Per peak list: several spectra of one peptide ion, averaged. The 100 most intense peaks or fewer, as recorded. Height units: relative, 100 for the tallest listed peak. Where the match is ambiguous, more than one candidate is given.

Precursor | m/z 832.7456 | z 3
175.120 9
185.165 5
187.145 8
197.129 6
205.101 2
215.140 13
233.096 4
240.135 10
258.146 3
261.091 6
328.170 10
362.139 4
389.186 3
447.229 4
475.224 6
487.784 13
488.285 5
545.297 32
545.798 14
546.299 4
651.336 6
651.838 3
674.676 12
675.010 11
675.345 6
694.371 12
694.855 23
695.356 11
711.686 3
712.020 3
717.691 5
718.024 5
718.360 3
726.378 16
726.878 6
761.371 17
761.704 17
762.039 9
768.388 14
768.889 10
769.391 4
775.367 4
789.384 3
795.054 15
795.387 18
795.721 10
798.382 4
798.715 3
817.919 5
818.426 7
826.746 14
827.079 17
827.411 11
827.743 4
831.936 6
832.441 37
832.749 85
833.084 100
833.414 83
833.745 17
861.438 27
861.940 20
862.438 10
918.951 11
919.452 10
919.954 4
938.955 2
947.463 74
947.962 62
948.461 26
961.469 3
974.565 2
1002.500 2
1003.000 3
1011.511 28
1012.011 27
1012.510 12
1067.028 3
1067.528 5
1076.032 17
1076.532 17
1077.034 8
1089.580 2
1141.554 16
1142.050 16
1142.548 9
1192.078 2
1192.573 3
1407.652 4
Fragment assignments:
ion	m/z
y1	175.120
a2	187.145
b2-H2O	197.129
int. TM-CO	205.101
b2	215.140
int. TM	233.096
int. EK-H2O	240.135
int. EK	258.146
int. ME	261.091
b3-H2O	328.170
int. TME	362.139
int. MEK	389.186
a4	447.229
b4	475.224
y8(2+)	487.784
y8(2+) 13C	488.285
y9(2+)	545.297
y9(2+) 13C	545.798
y9(2+) 13C2	546.299
y11(2+)	651.336
y11(2+) 13C	651.838
y12(2+)	694.855
y12(2+) 13C	695.356
y19(3+)	717.691
y19(3+) 13C	718.024
y19(3+) 13C2	718.360
y20(3+)	761.371
y20(3+) 13C	761.704
y20(3+) 13C2	762.039
y13(2+)	768.388
y13(2+) 13C	768.889
y13(2+) 13C2	769.391
b7	775.367
y21(3+)	795.054
y21(3+) 13C	795.387
y21(3+) 13C2	795.721
y14(2+)	817.919
y14(2+) 13C	818.426
p-H2O(3+)	826.746
p-H2O(3+) 13C	827.079
p-H2O(3+) 13C2	827.411
p-H2O(3+) 13C3	827.743
p(3+)	832.749
p(3+) 13C	833.084
p(3+) 13C2	833.414
p(3+) 13C3	833.745
y15(2+)	861.438
y15(2+) 13C	861.940
y15(2+) 13C2	862.438
y16(2+)	918.951
y16(2+) 13C	919.452
y16(2+) 13C2	919.954
y17-NH3(2+)	938.955
y17(2+)	947.463
y17(2+) 13C	947.962
y17(2+) 13C2	948.461
b9	961.469
y8	974.565
y18-H2O(2+)	1002.500
y18-H2O(2+) 13C	1003.000
y18(2+)	1011.511
y18(2+) 13C	1012.011
y18(2+) 13C2	1012.510
y19-H2O(2+)	1067.028
y19-H2O(2+) 13C	1067.528
y19(2+)	1076.032
y19(2+) 13C	1076.532
y19(2+) 13C2	1077.034
y9	1089.580
y20(2+)	1141.554
y20(2+) 13C	1142.050
y20(2+) 13C2	1142.548
y21(2+)	1192.078
y21(2+) 13C	1192.573
b13	1407.652
Top hit: LTMEKGDSVFSPDDRIGQLTMR
Confidence: near certain
Calculated monoisotopic mass: 2495.2148 Da; Cleavages seen: 14 of 21

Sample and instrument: Sample source (organism): Escherichia coli. The fragments were produced by HCD.